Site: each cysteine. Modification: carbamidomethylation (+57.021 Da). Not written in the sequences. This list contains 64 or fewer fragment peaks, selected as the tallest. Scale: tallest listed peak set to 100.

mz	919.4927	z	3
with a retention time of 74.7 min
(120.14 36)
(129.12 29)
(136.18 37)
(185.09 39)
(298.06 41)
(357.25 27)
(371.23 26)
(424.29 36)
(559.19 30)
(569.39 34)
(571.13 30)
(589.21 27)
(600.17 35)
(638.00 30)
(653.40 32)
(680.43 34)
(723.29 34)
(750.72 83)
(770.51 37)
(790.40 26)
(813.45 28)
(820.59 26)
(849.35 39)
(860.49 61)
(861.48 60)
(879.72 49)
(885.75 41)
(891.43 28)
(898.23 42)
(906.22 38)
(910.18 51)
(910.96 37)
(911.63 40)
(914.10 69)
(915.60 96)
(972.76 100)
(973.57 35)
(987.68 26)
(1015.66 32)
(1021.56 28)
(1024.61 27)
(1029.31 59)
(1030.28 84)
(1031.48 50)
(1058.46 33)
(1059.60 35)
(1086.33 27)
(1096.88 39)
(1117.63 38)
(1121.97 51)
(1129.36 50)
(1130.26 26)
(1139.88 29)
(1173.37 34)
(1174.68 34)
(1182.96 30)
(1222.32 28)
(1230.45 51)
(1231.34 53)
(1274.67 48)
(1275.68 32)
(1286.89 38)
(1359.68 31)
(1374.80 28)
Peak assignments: 1058.46: y9, 1274.67: y11, 638.00: y11++, 723.29: y13++, 879.72: y16++, 972.76: y18++, 1029.31: y19++, 1129.36: y21++, 1230.45: y23++, 820.59: y23+++, 1286.89: y24++, 185.09: b2, 298.06: b3, 813.45: b8, 357.25: a4, 1275.68: y11 iso1
First choice: SPLSDSILGEQ[+0.9840]ALAVTDDKVSVLELR (35%)
Observed mass: 2755.456 Da

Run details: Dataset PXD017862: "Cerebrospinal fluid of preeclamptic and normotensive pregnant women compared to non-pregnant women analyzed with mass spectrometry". Species: Homo sapiens. CSF (1 mL) taken before anesthetic administration, centrifuged within one hour, stored at -80 °C; label-free LC-MS/MS on an Orbitrap Fusion Lumos. Protein cleavage by trypsin. Fragmentation was carried out by HCD, with Orbitrap Fusion Lumos as the instrument. The fragment scans are low resolution (about ±0.5 m/z).